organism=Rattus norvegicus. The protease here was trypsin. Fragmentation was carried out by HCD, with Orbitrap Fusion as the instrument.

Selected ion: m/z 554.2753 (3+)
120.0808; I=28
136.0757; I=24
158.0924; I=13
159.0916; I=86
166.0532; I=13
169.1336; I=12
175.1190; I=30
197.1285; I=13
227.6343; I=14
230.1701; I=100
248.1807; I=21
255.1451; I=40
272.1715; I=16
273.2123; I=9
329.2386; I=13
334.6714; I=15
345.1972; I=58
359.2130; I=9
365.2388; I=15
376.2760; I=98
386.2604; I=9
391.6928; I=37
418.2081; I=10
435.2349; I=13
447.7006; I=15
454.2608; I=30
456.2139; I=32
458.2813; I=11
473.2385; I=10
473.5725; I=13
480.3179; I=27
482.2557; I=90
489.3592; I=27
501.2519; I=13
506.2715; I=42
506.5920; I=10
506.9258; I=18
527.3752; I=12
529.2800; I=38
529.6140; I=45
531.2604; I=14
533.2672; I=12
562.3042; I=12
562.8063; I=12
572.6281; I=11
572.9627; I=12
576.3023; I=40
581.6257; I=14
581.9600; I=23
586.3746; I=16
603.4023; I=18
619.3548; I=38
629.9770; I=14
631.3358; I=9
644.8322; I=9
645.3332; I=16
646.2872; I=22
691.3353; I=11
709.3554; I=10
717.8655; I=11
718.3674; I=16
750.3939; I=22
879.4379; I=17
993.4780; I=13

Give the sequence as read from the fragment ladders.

Converting the precursor at m/z 554.2753 (3+) to neutral mass gives 1659.804 Da.

Stepping through the y ions from the C-terminus, beginning from water plus a proton (19.018):
y1 175.1190: +156.1012 = R
y2 272.1715: +97.0525 = P
y3 435.2349: +163.0634 = Y
y4 506.2715: +71.0366 = A
y5 619.3548: +113.0833 = L/I
y6 750.3939: +131.0391 = M
y7 879.4379: +129.0440 = E
y8 993.4780: +114.0401 = N
Step from the final y ion to the whole peptide (MH+): 667.33 = a stretch of undetermined residues

b-ion series, N-terminus onward, starting at 1.007 (a proton):
b1 345.1972: +344.1899 = D with the terminal +229.16
b2 482.2557: +137.0585 = H

Joining the ladders at b 482.2557 and y 993.4780: 186.08 = W

The sequence assigned to this spectrum is (+229.16)-DHWNEMLAYPR, and its computed mass is 1659.803 Da. Caveat: nothing in these steps tells L from I.

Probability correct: 0.99
Fragment assignments: imm Y at 136.0757, y1-17 at 158.0924, imm W at 159.0916, y1 at 175.1190, whole tag at 230.1701, y2-17 at 255.1451, y2 at 272.1715, b3(2+) at 334.6714, b1 at 345.1972, b4(2+) at 391.6928, y3-17 at 418.2081, y3 at 435.2349, b5-17(2+) at 447.7006, a2 at 454.2608, b5(2+) at 456.2139, b2 at 482.2557, y4 at 506.2715, y5 at 619.3548, y6 at 750.3939, y7 at 879.4379, y8 at 993.4780